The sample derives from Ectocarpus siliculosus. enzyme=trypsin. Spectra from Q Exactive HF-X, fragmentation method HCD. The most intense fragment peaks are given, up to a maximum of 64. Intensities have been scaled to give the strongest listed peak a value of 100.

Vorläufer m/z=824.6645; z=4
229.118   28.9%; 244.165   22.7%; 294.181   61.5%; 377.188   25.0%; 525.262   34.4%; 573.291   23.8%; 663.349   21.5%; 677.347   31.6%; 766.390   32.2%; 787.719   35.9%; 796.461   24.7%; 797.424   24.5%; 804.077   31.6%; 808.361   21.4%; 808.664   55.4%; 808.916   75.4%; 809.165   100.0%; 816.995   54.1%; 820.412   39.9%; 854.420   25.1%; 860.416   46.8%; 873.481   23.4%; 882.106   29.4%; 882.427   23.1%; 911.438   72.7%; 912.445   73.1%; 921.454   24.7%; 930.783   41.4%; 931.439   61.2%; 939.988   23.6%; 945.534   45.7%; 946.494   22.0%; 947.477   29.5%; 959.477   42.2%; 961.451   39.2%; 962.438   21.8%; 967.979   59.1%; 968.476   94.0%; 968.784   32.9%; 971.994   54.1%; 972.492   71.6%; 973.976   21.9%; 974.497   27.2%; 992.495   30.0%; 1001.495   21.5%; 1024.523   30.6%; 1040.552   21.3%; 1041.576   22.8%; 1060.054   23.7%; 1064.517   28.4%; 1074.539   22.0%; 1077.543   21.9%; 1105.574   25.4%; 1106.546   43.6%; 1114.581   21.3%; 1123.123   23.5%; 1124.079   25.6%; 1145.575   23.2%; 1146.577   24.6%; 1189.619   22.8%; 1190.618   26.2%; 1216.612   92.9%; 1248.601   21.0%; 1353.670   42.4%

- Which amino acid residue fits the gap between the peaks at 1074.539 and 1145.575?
  Gap 71.036: alanine (A), residue mass 71.037.

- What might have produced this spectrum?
  1. ENDRFWILAAHPEQNLLAAGHDSGM[Oxidation]IVFK, 99%

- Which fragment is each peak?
  y2 294.181, y9^2+ 525.262, b9^2+ 573.291, b11^2+ 677.347, y7 797.424, precursor-64^4+ 808.664, precursor-64^4+ M+1 808.916, precursor-64^4+ M+2 809.165, precursor-17^4+ 820.412, b14^2+ 854.420, b15^2+ 911.438, y8 912.445, b25^3+ 930.783, y18-64^2+ 939.988, b16-17^2+ 959.477, b7 961.451, b16^2+ 967.979, b26^3+ 968.476, y18^2+ 971.994, y18^2+ M+1 972.492, b27^3+ 1001.495, b17^2+ 1024.523, b18^2+ 1060.054, b8 1074.539, y10 1106.546, b20^2+ 1124.079, b9 1145.575, b9 M+1 1146.577, b10 1216.612, y12 1248.601, b11 1353.670

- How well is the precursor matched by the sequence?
  Calc. m/z 824.6634, error +1.4 ppm.